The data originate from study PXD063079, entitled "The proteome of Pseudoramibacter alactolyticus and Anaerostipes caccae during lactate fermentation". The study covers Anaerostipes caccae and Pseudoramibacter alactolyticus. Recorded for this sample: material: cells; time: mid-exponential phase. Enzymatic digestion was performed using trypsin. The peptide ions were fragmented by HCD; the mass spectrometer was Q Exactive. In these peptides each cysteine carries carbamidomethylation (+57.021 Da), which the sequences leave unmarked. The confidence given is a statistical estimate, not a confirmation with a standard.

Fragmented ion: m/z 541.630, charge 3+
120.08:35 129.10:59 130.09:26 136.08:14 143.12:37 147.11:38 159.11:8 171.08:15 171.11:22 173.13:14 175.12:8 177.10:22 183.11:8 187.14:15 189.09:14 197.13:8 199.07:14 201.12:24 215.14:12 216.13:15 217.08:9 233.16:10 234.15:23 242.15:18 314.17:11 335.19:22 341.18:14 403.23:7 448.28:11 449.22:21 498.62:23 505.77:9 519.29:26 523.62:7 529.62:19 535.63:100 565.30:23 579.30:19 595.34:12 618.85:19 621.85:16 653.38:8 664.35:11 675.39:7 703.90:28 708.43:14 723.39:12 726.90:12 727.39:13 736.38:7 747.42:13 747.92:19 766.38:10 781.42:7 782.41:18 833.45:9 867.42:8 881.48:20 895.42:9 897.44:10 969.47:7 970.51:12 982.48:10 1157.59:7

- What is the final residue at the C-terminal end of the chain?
  Lysine, symbol K.

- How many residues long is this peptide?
  14 amino acid residues.

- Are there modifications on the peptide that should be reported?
  Modifications to report: none.

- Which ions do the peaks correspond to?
  imm(F) (120.08), y1-H2O (129.10), y1-NH3 (130.09), internal GI-CO (143.12), y1 (147.11), internal GI (171.11), internal LT-CO (187.14), a2 (189.09), internal LT-H2O (197.13), b2-H2O (199.07), internal LT (215.14), y2-H2O (216.13), b2 (217.08), y2 (234.15), y3 (335.19), y7-H2O++ (403.23), y4 (448.28), b8-H2O++ (449.22), y13+++ (498.62), b9-H2O++ (505.77), parent-H2O+++ (535.63), b10-H2O++ (579.30), y5 (595.34), y10++ (618.85), b6-H2O (653.38), y11++ (675.39), y12++ (703.90), y6 (708.43), y13++ (747.42), y13++ iso1 (747.92), b7-H2O (782.41), b8-H2O (897.44), b10-H2O (1157.59)

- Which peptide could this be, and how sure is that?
  ESGIKREDLFLTSK (0.99)